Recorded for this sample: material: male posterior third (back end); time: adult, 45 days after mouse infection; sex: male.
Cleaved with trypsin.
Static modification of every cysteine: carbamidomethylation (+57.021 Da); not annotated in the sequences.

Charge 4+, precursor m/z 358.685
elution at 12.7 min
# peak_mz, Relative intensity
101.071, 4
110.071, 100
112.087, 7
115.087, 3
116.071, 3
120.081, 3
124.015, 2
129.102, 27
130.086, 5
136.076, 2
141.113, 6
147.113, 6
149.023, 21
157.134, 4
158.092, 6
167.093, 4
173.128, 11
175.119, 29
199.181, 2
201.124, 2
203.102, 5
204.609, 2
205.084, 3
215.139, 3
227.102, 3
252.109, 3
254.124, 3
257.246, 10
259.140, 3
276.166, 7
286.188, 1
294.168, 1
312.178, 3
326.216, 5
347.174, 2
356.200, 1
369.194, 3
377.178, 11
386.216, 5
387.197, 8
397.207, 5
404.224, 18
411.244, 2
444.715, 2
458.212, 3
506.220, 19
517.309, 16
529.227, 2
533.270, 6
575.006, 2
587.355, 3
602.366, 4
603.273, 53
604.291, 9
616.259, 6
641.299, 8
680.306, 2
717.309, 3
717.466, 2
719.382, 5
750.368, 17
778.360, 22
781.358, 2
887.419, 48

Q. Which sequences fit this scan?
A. HNRPSEGHLQTR - firm, 99%

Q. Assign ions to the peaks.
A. 175.119 -> y1, 276.166 -> y2, 404.224 -> y3, 517.309 -> y4, 356.200 -> y6++, 252.109 -> b2, 204.609 -> b3++, 778.360 -> b7, 458.212 -> b8++, 158.092 -> y1-NH3, 259.140 -> y2-NH3, 386.216 -> y3-H2O, 387.197 -> y3-NH3, 750.368 -> a7, 101.071 -> imm Q, 110.071 -> imm H, 112.087 -> imm R-NH3

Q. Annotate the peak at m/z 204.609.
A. The ion at m/z 204.609 is b3++, corresponding to the first 3 residues (HNR), charge 2+.

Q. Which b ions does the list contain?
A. b2, b3, b7 and b8.

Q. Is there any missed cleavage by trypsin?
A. There are none.